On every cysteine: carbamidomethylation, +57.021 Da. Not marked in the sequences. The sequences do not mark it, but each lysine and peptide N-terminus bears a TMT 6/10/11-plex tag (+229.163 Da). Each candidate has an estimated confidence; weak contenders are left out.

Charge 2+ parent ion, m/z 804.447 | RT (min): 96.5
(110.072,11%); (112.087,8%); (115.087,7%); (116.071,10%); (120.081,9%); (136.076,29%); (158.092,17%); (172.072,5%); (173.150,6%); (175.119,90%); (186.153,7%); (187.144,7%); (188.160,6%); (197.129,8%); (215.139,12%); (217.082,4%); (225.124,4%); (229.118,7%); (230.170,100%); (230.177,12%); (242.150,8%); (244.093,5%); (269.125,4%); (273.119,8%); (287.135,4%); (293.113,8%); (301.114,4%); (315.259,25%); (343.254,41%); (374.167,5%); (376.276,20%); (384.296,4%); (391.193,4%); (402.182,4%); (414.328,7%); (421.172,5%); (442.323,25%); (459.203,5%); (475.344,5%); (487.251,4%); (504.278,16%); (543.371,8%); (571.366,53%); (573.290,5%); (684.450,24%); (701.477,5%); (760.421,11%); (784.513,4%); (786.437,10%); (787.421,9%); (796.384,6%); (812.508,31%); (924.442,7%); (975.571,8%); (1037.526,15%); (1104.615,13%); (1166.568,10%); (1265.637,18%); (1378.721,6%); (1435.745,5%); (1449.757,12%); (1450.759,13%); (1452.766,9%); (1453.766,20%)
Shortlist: {"LVEIQYELTDR": "99%"}
Elemental formula: C69[13C]4H119N16[15N]O23 | Monoisotopic mass: 1606.8769 Da | Bond coverage: 9 of 10 | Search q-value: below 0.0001 | Source protein: ARF GTPase-activating protein GIT2 (GIT2, Q14161) | Protein's organism: Homo sapiens | Precursor neutral mass: 1606.879 Da
Annotation: 175.119: y1, 391.193: y3, 504.278: y4, 796.384: y6, 924.442: y7, 1037.526: y8, 1166.568: y9, 1265.637: y10, 343.254: b1, 442.323: b2, 571.366: b3, 684.450: b4, 812.508: b5, 975.571: b6, 1104.615: b7, 158.092: y1-NH3, 273.119: y2-NH3, 374.167: y3-NH3, 487.251: y4-NH3, 315.259: a1, 414.328: a2, 543.371: a3, 784.513: a5, 187.144: internal LT-CO, 197.129: internal LT-H2O, 215.139: internal LT, 217.082: internal TD, 229.118: internal VE, 242.150: internal IQ, 293.113: internal YE, 421.172: internal QYE, 112.087: imm R-NH3, 136.076: imm Y, 230.170: intact tag

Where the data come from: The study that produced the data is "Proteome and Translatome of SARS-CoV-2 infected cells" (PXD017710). Sample: Homo sapiens. Recorded for this sample: run type: fraction series; material: cells; fraction: 3. Digestion protease: trypsin. Peptides were fragmented with HCD and the spectra were recorded on Q Exactive HF.